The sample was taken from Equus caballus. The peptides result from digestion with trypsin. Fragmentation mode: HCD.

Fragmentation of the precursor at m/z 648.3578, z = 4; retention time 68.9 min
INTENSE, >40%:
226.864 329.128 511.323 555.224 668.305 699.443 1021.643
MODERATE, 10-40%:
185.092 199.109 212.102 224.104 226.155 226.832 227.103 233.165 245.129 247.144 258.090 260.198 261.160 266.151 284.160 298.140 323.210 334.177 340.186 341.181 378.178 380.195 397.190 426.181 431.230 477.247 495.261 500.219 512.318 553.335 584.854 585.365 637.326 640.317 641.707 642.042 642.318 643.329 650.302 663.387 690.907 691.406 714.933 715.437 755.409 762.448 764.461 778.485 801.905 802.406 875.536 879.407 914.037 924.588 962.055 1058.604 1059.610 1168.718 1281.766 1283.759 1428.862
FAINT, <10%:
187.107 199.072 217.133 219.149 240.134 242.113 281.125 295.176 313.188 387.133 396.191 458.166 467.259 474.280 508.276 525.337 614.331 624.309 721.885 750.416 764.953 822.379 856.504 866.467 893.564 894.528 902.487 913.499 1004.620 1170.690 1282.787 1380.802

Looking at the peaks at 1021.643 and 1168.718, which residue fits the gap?
Here the gap is 147.075, a match for phenylalanine (F) with its residue mass of 147.068.

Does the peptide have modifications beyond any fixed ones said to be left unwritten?
Yes, record carbamidomethylation on C1.

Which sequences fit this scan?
{"C[Carbamidomethyl]PAPELPGGPSVFIFPPKPKDVLK": "very high, 99%"}

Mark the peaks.
ion	m/z
y2	260.198
y6	699.443
y8	924.588
y9	1021.643
y9(2+)	511.323
y10	1168.718
y10(2+)	584.854
y12	1428.862
y12(2+)	714.933
y13(2+)	764.461
y15(2+)	856.504
y18(2+)	962.055
y18(3+)	641.707
b2	258.090
b3	329.128
b4	426.181
b5	555.224
b6	668.305
b8	822.379
b9	879.407
y5-NH3	585.365
y9-NH3	1004.620
b6-H2O	650.302
PGG internal	212.102
GPS-H2O internal	224.104
GPS internal	242.113
PAP internal	266.151
PSV internal	284.160
APE internal	298.140
PPK internal	323.210
SVF internal	334.177
PEL internal	340.186
PKD internal	341.181
PGGPS internal	396.191
PSVF internal	431.230
PAPEL internal	508.276
PKDVL internal	553.335
y18(3+) M+1	642.042
y12(2+) M+1	715.437

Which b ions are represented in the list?
b2, b3, b4, b5, b6, b8 and b9.